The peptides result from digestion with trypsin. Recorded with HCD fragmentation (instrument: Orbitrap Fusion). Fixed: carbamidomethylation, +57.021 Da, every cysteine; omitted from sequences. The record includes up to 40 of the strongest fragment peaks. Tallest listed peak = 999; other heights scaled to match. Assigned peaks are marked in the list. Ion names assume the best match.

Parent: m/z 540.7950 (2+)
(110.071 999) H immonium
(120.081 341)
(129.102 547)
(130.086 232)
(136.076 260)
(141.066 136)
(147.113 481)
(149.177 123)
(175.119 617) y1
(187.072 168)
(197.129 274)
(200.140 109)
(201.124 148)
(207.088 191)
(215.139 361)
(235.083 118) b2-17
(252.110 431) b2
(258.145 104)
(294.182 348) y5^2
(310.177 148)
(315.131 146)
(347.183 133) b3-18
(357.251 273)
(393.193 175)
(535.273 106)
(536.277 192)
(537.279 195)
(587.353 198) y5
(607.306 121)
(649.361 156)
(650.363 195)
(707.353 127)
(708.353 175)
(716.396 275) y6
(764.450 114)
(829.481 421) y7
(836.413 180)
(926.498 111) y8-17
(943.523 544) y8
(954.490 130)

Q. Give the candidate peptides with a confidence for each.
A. HNIEVVVDR (prob. 99%)

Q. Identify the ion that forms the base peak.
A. That's H immonium at m/z 110.071, in other words the immonium ion of histidine.

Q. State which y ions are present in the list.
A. y1, y5, y6, y7 and y8.

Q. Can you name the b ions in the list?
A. b2.

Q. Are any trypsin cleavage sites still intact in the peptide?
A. No, none.